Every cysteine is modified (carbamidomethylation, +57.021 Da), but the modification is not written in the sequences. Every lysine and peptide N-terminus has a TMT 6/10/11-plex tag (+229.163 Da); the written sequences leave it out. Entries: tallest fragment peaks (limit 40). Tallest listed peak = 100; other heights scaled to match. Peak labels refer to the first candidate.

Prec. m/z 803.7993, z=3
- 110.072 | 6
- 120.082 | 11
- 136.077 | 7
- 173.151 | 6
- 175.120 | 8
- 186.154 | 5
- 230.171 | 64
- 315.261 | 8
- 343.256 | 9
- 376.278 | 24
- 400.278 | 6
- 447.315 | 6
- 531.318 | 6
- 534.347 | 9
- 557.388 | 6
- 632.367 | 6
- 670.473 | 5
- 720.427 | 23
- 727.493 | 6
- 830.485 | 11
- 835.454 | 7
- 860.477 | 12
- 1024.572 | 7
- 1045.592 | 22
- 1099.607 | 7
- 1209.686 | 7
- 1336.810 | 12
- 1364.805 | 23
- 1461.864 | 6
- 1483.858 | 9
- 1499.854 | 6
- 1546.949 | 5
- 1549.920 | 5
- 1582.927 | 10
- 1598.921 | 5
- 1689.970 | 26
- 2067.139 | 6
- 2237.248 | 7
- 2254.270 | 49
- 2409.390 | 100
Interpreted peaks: immonium F = 120.082, intact tag = 230.171, a1 = 315.261, b1 = 343.256, y1 = 376.278, b2 = 400.278, y2 = 447.315, b3 = 531.318, y3 = 534.347, b4 = 632.367, y4 = 720.427, y5 = 835.454, b6 = 860.477, y7 = 1045.592, a8 = 1336.810, b8 = 1364.805, b9 = 1461.864, y9 = 1549.920, b11 = 1689.970, y14 = 2067.139, precursor = 2409.390
Proposed peptide: LGMTVEFKPIDWSAK
How sure: 99%
PTMs: only the fixed ones; Chemical formula: C104[13C]12H184N21[15N]3O28S; Error: +0.6 ppm; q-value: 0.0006; Protein match: ABC-type transporter, periplasmic component: PAAT family (H16_A3310, Q0K6J2); Protein positions: 71-85; Protein's organism: Cupriavidus necator; Measured neutral mass: 2408.376 Da; Order taken from the database: V5-E6, F7-K8

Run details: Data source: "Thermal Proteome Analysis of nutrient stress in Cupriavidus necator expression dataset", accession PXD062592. Sample from Cupriavidus necator H16. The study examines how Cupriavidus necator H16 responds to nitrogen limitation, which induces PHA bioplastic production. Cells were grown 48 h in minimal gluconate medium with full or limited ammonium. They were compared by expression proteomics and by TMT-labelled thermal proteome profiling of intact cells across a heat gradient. The sample: strain: H16; material: cells. The protease used was trypsin. Instrument for these spectra: Q Exactive. Where isotope peaks gave a fragment's charge, it was converted to its singly charged m/z.